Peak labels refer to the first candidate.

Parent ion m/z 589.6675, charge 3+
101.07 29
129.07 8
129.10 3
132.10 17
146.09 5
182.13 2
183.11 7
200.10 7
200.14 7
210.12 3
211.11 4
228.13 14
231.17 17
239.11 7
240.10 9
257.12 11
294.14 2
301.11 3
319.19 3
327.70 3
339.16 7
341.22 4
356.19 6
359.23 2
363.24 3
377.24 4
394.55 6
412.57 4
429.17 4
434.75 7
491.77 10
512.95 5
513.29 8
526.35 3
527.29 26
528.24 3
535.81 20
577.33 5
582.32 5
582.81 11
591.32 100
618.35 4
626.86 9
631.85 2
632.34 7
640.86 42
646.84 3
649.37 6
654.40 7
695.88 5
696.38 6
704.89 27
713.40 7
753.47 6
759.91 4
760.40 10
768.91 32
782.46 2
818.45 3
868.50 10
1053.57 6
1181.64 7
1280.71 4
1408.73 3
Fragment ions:
132.10 → y1+
231.17 → y2+
359.23 → y3+
526.35 → b5+
654.40 → b6+
327.70 → b6++
753.47 → b7+
377.24 → b7++
868.50 → b8+
434.75 → b8++
491.77 → b10++
1053.57 → b11+
527.29 → b11++
1181.64 → b12+
591.32 → b12++
1280.71 → b13+
640.86 → b13++
704.89 → b14++
768.91 → b15++
818.45 → b16++
341.22 → y3-H2O+
319.19 → b6-NH3++
582.32 → b12-H2O++
582.81 → b12-NH3++
631.85 → b13-H2O++
632.34 → b13-NH3++
695.88 → b14-H2O++
696.38 → b14-NH3++
759.91 → b15-H2O++
760.40 → b15-NH3++
129.07 → internal GA
200.10 → internal AQ
200.14 → internal QV-CO
228.13 → internal QV
257.12 → internal QQ
301.11 → internal DGGA
356.19 → internal QVQ
101.07 → immonium Q
Candidates:
1. KRVAAQVDGGAQVQQVL | 0.99
Formula: C75H131N25O24
Matched intensity: 77%
Backbone bonds with an ion: 11 of 16
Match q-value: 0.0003
Order taken from the database: K1-A5

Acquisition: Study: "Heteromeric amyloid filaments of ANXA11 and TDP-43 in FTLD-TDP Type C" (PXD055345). In terms of species, the sample is from Homo sapiens. Experimental condition: material: prefrontal cortex, sarkosyl-insoluble filament extract; clinical group: FTLD-TDP type C; extract: sarkosyl-insoluble, chymotrypsin digest; fraction: 3. Protease: chymotrypsin. Mass spectrometer Q Exactive Plus, fragmentation HCD.